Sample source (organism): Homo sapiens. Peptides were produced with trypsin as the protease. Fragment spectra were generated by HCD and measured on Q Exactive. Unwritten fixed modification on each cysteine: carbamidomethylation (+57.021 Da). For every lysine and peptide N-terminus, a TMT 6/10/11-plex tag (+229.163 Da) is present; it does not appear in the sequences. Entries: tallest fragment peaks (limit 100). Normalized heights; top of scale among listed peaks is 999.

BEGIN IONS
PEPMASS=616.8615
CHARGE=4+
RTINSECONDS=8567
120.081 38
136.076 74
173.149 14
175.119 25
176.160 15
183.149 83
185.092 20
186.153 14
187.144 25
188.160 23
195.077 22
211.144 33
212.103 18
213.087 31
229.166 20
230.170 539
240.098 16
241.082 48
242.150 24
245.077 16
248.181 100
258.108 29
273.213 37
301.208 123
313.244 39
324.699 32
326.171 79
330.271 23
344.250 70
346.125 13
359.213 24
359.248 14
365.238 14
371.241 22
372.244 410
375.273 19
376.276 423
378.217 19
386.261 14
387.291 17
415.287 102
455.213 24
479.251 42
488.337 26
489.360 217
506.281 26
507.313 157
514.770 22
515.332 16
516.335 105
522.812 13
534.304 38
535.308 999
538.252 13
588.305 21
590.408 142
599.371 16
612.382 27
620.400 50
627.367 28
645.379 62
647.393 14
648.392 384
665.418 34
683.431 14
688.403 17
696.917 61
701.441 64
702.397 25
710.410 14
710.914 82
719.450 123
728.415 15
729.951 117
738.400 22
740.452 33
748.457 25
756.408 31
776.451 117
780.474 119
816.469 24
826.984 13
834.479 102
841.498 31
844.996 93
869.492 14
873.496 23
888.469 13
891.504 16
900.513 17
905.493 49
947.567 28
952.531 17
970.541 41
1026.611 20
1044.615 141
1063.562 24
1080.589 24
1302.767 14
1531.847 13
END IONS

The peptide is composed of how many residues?
Peptide length = 16 residues.

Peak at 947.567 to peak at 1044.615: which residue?
The residue matching the gap of 97.048 is proline (P), residue mass 97.053.

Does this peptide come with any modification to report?
Nope.

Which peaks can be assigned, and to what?
b3 535.308, intact tag 230.170, y1 376.276, b2 372.244, b4 648.392, y2 489.360, a3 507.313, y3 590.408, y7 1044.615, b1 301.208, y4 719.450, y10^2 780.474, y9^2 729.951, b5 776.451, internal TGK 516.335, y5 834.479, internal GK 415.287, y11^2 844.996, internal PL-CO 183.149, b9^2 710.914, internal PLD 326.171, Imm-Y 136.076, a2 344.250, y8^2 701.441, internal ETGK 645.379, a4 620.400, b6 905.493, a1 273.213, internal PL 211.144, internal QE 258.108, y6 947.567, b9-NH3^2 702.397, a5 748.457, internal PLDE 455.213, internal LQ 242.150, b8 1063.562, y5-H2O 816.469, b12^2 873.496, y7-H2O 1026.611, internal GK-CO 387.291, y12-NH3^2 900.513, internal DE 245.077, internal QE-H2O 240.098, y1-NH3 359.248, internal KPLD 683.431, y7^2 522.812, b6-NH3 888.469, internal DET 346.125

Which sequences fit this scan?
AAYLQETGKPLDETLK
Certainty: very high
Close rivals: none